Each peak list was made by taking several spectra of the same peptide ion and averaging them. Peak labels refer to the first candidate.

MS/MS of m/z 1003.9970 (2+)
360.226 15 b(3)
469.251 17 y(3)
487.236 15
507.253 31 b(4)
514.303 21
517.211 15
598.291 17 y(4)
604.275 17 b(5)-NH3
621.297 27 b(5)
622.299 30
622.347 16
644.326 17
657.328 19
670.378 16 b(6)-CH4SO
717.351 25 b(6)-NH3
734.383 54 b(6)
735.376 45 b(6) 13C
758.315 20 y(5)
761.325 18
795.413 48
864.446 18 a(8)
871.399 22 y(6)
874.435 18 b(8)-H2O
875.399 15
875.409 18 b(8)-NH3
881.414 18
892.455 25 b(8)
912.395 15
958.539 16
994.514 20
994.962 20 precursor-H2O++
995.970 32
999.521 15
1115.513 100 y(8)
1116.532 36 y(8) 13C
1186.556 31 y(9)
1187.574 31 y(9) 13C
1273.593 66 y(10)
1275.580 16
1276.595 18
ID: VFLM[Oxidation]NLSAPFIC[Carbamidomethyl]EFFR (prob. 0.99)
Molecular formula: C95H139N21O23S2; Matched intensity: 65%; Bond coverage: 10 of 15

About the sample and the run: Species: Zea mays. Fragmentation by CID.